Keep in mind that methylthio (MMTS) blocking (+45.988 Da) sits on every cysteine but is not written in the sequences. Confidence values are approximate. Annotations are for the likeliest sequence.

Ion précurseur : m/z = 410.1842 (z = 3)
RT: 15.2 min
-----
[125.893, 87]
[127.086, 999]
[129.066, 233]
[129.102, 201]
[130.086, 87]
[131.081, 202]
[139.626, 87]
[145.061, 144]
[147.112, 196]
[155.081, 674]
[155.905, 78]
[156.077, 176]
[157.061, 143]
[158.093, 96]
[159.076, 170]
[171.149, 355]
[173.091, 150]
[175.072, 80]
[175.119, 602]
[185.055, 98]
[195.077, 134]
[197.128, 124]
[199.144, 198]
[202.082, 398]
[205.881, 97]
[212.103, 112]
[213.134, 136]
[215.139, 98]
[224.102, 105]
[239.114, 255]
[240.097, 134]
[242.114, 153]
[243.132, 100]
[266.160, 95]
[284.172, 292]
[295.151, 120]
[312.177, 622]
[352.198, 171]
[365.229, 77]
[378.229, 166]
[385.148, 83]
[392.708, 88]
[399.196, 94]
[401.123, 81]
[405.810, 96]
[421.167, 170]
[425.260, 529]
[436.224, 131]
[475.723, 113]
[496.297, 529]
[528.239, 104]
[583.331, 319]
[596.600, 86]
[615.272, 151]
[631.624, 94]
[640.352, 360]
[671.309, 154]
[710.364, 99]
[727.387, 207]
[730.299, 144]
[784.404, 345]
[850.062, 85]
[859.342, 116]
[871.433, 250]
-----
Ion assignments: 147.112 is y1+ +K; 284.172 is y2+ +H; 399.196 is y3+ +D; 528.239 is y4+ +E; 615.272 is y5+ +S; 730.299 is y6+ +D; 859.342 is y7+ +E; 129.102 is y1-H2O+; 130.086 is y1-NH3+; 266.160 is y2-H2O+; 421.167 is y7-H2O++; 239.114 is b2-H2O+; 240.097 is b2-NH3+; 352.198 is b3-H2O+
ID: QQLEDSEDHK (confidence 90%)
Mods: none; Molecular formula: C49H77N15O22; Precursor mass error: -4.9 ppm; Cleavages seen: 7 of 9; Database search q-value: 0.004; Measured neutral mass: 1227.531 Da
Probably mixed in: GPSNSGSGSALHR (3+, m/z 409.53): 155.081 is b2+; 175.119 is y1+; 242.114 is b3+; 312.177 is y2+; 425.260 is y3+; 496.297 is y4+; 583.331 is y5+; 640.352 is y6+; 727.387 is y7+; 784.404 is y8+; 871.433 is y9+

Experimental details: The sample material stems from Marchantia polymorpha. The peptides result from digestion with trypsin. Instrument and fragmentation method: Orbitrap Exploris 480, HCD.